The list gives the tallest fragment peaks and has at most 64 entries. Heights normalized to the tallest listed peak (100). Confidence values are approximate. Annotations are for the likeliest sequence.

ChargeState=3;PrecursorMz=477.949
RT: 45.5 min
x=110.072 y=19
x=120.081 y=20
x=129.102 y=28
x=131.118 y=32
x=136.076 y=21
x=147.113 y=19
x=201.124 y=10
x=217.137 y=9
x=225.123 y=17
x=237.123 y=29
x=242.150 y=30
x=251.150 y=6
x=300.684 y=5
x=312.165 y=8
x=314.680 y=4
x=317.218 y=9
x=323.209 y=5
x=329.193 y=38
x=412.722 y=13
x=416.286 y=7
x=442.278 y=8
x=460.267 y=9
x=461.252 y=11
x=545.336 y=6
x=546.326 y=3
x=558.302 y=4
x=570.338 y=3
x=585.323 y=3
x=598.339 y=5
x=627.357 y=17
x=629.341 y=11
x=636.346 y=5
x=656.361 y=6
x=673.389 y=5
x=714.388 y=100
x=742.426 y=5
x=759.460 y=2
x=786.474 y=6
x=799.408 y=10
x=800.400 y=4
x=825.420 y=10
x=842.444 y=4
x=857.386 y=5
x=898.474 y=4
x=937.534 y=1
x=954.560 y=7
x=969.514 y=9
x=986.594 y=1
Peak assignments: 129.102: y1-18; 147.113: y1; 110.072: imm. H; 629.341: b6-17; 461.252: b4-17; 460.267: b4-18; 317.218: y3; 416.286: y4; 954.560: y9; 656.361: y6-17; 545.336: y5; 786.474: y7; 323.209: b3-18; 742.426: b7-17; 673.389: y6; 314.680: b6-18^2; 558.302: b5-17; 759.460: b7; 937.534: y9-17
Proposed peptide: QVIHPALQEVGLK
Est. probability: 95%
Modified residues: none; Elemental formula: C65H110N18O18; Explained intensity: 28%; Neutral mass: 1430.825 Da

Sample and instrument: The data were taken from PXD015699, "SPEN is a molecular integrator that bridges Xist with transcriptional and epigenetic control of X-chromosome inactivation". Sample: Mus musculus. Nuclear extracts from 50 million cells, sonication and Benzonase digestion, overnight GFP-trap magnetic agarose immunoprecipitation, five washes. Experimental condition: material: nuclear extract; extract: GFP-trap immunoprecipitate. Cleavage enzyme: trypsin. Acquisition details: instrument Q Exactive HF-X, fragmentation HCD.